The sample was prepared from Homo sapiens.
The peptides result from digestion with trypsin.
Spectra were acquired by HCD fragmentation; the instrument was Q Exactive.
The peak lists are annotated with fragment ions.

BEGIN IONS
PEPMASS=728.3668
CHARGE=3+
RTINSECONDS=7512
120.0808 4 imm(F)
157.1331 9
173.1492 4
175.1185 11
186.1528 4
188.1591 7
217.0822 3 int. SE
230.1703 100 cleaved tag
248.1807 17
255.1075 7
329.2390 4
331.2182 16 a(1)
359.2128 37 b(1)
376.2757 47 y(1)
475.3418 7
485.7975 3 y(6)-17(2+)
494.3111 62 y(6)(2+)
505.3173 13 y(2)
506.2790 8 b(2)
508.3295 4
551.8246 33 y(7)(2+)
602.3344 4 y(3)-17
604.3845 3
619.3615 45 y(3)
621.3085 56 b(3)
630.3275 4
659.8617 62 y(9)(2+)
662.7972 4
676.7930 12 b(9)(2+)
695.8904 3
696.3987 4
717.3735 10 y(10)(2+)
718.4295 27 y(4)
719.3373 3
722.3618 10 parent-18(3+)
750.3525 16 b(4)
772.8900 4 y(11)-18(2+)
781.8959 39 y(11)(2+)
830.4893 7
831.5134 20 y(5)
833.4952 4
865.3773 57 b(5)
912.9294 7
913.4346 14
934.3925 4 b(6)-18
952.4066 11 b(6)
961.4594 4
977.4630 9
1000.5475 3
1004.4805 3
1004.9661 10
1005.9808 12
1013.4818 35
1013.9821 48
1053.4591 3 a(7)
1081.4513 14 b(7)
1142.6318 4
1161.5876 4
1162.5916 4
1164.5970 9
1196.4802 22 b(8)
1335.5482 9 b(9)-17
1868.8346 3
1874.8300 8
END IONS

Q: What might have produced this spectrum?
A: [+229.1629]-EFDEDSEDRLVNEK[+229.1629]
Probability: 99%
Also possible: none close

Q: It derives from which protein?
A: Septin-9 (SEPTIN9, Q9UHD8), residues 477 to 490.